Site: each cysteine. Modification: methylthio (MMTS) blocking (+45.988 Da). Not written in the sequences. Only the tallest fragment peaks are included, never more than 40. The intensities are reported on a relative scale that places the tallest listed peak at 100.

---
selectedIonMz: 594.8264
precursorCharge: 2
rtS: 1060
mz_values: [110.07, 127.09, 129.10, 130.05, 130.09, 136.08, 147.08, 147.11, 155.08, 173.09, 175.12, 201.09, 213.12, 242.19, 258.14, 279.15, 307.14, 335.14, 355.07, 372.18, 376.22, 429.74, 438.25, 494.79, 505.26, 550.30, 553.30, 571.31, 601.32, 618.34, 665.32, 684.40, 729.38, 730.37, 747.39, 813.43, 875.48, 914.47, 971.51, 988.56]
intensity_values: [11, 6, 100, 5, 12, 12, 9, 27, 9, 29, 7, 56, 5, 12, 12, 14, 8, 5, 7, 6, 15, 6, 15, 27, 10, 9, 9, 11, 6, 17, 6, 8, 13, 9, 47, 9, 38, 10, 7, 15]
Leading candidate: AELKEIETQK
Estimated confidence: 99%
PTMs: none | Molecular formula: C51H89N13O19 | Intensity explained: 82% | Bonds covered: 8 of 9 | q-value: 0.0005 | Protein: LINE-1 retrotransposable element ORF2 protein (O00370) | Protein positions: 345-354 | Species: Homo sapiens | Stretches of unproven order: A1-E2
Assignments: y1-H2O (129.10), y1-NH3 (130.09), y1 (147.11), a2 (173.09), b2 (201.09), internal LK (242.19), y2-NH3 (258.14), y3 (376.22), y7-NH3(2+) (429.74), y7(2+) (438.25), y8(2+) (494.79), y4 (505.26), y9-H2O(2+) (550.30), b5-H2O (553.30), b5 (571.31), y5-NH3 (601.32), y5 (618.34), b6 (684.40), y6-H2O (729.38), y6-NH3 (730.37), y6 (747.39), b7 (813.43), y7 (875.48), b8 (914.47), y8 (988.56)

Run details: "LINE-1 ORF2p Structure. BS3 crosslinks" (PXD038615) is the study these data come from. Species of origin: Homo sapiens. Recombinant full-length ORF2p (expressed in Sf9 insect cells) cross-linked with BS3, digested, analysed by LC-MS/MS on an Orbitrap Exploris 480 for cross-link identification. Experimental condition: material: purified full-length ORF2p protein; treatment: BS3 cross-linker. Digestion of the proteins employed trypsin. Instrument and fragmentation method: Orbitrap Exploris 480, HCD.